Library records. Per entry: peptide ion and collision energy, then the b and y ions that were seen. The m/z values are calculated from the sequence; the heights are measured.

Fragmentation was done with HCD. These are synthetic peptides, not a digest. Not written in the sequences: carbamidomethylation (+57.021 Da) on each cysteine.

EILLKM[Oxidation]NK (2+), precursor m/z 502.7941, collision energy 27
147.113 85 y1
243.134 661 b2
261.156 66 y2
268.647 9 y4²⁺
325.189 85 y5²⁺
356.218 272 b3
372.720 21 b6²⁺
381.731 910 y6²⁺
408.191 257 y3
438.273 327 y7²⁺
469.302 43 b4
536.286 572 y4
597.397 13 b5
649.370 651 y5
744.432 61 b6
762.454 999 y6
858.475 65 b7
875.538 12 y7

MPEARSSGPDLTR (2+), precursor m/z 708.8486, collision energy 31
175.119 350 y1
276.167 66 y2
358.143 51 b3
389.251 891 y3
429.180 21 b4
514.727 87 b10²⁺
530.281 999 y10²⁺
571.269 57 b11²⁺
585.281 71 b5
594.802 74 y11²⁺
643.328 111 y12²⁺
658.352 71 y6
672.313 27 b6
745.384 84 y7
759.345 22 b7
816.367 34 b8
832.416 183 y8
1028.447 807 b10
1141.531 76 b11
1242.578 114 b12

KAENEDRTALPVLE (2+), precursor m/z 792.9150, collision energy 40
148.060 545 y1
200.139 158 b2
261.145 999 y2
329.182 141 b3
360.213 62 y3
422.201 61 b7²⁺
443.225 27 b4
457.266 267 y4
472.725 153 b8²⁺
508.244 620 b9²⁺
564.786 687 b10²⁺
572.267 49 b5
613.312 580 b11²⁺
662.846 120 b12²⁺
687.294 127 b6
843.396 126 b7
898.536 135 y8
944.443 114 b8
1013.563 91 y9
1015.480 463 b9
1128.564 719 b10
1142.605 65 y10
1225.617 39 b11
1256.648 94 y11
1324.686 73 b12
1385.691 72 y12
1456.728 86 y13

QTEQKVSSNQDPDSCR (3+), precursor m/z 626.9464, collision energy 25
230.114 49 b2
317.634 395 y5²⁺
335.150 10 y2
359.156 32 b3
375.148 58 y6²⁺
422.182 54 y3
439.177 58 y7²⁺
496.199 27 y8²⁺
501.746 51 b9²⁺
537.209 49 y4
539.715 34 y9²⁺
565.775 53 b10²⁺
583.231 45 y10²⁺
623.289 151 b11²⁺
632.765 13 y11²⁺
634.261 999 y5
696.812 65 y12²⁺
714.378 12 b6
749.288 258 y6
760.842 41 y13²⁺
801.410 10 b7
825.363 144 y14²⁺
875.887 67 y15²⁺
877.347 58 y7
991.390 9 y8
1078.422 15 y9

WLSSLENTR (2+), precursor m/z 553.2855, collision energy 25
175.119 6 y1
276.167 10 y2
300.171 233 b2
387.203 49 b3
390.210 39 y3
403.704 9 y7²⁺
460.246 5 y8²⁺
474.235 9 b4
519.252 87 y4
587.319 7 b5
632.336 53 y5
716.361 2 b6
719.368 137 y6
806.400 999 y7
919.484 131 y8

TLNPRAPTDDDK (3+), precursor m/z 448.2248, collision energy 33
147.113 296 y1
215.139 205 b2
262.140 428 y2
329.182 15 b3
345.651 15 y6²⁺
377.167 130 y3
483.754 20 b9²⁺
492.194 27 y4
507.746 553 y9²⁺
564.768 999 y10²⁺
593.241 14 y5
621.310 182 y11²⁺
690.294 35 y6
761.331 42 y7
1014.485 12 y9

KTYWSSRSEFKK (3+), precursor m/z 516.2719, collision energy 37
147.113 999 y1
230.150 51 b2
275.208 275 y2
422.276 97 y3
484.762 121 y8²⁺
577.801 378 y9²⁺
659.333 232 y10²⁺
666.325 95 b5
709.857 246 y11²⁺
881.484 163 y7
968.516 560 y8
1154.595 522 y9
1272.601 352 b10

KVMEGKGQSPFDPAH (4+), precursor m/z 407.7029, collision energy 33
156.077 999 y1
162.587 40 y3²⁺
227.114 122 y2
228.171 43 b2
324.167 264 y3
359.211 47 b3
365.699 7 b7²⁺
429.729 29 b8²⁺
439.194 106 y4
473.245 79 b9²⁺
488.254 29 b4
521.771 8 b10²⁺
545.275 25 b5
570.775 7 y11²⁺
586.262 32 y5
673.370 6 b6
683.315 17 y6
730.392 8 b7

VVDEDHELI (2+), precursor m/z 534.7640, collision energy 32
132.102 647 y1
199.144 762 b2
511.287 276 y4
626.314 175 y5
755.357 183 y6
824.342 340 b7
870.384 999 y7
969.452 535 y8

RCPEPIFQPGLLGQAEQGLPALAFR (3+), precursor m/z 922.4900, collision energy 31
175.119 211 y1
317.139 48 b2
322.187 150 y2
337.703 46 y6²⁺
377.189 31 b6²⁺
393.224 214 y3
450.723 66 b7²⁺
506.309 69 y4
514.753 90 b8²⁺
543.234 217 b4
591.790 125 b10²⁺
648.332 69 b11²⁺
674.398 999 y6
733.385 42 b13²⁺
753.371 380 b6
787.482 90 y7
797.414 67 b14²⁺
832.932 70 b15²⁺
844.504 451 y8
869.486 112 y17²⁺
900.440 258 b7
972.562 249 y9
1028.498 693 b8
1101.605 311 y10
1172.642 241 y11
1182.572 122 b10
1295.656 132 b11
1300.701 64 y12
1357.722 265 y13
1408.741 84 b12
1465.762 43 b13
1470.806 87 y14

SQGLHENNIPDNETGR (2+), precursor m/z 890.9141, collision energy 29
175.119 55 y1
216.098 72 b2
232.140 12 y2
273.119 150 b3
333.188 96 y3
386.203 19 b4
462.231 19 y4
523.262 137 b5
576.274 272 y5
652.305 128 b6
691.301 19 y6
698.316 337 y12²⁺
754.858 24 y13²⁺
766.348 81 b7
783.369 152 y14²⁺
788.353 999 y7
847.398 23 y15²⁺
880.391 144 b8
901.437 107 y8
993.475 296 b9
1015.480 108 y9
1129.523 281 y10
1205.555 52 b11
1258.566 288 y11
1395.625 174 y12
1565.730 19 y14

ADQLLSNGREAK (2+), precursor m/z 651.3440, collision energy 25
147.113 277 y1
218.150 233 y2
315.130 556 b3
428.214 400 b4
541.298 250 b5
558.312 999 y10²⁺
615.826 154 y11²⁺
674.358 226 y6
761.390 804 y7
874.474 604 y8
987.558 226 y9
1084.538 289 b10
1155.575 165 b11

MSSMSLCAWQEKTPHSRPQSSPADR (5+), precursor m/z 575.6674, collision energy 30
175.119 339 y1
219.080 360 b2
306.112 137 b3
445.557 127 y12³⁺
479.239 55 y13³⁺
521.938 75 y14³⁺
550.776 104 y10²⁺
564.952 70 y15³⁺
607.638 162 y16³⁺
619.305 104 y11²⁺
667.832 584 y12²⁺
669.665 398 y17³⁺
693.344 480 y18³⁺
718.355 308 y13²⁺
746.687 758 y19³⁺
782.403 214 y14²⁺
784.382 336 y20³⁺
806.365 119 b21³⁺
813.393 999 y21³⁺
846.924 141 y15²⁺
857.073 119 y22³⁺
857.411 405 y8
910.954 105 y16²⁺

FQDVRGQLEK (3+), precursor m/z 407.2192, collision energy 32
147.113 881 y1
259.153 58 y4²⁺
276.134 80 b2
365.714 131 y6²⁺
389.239 91 y3
391.161 58 b3
415.248 999 y7²⁺
416.209 6 b7²⁺
472.762 490 y8²⁺
517.298 5 y4
536.791 343 y9²⁺
730.421 45 y6
829.489 43 y7
831.411 34 b7
944.495 47 b8
944.516 47 y8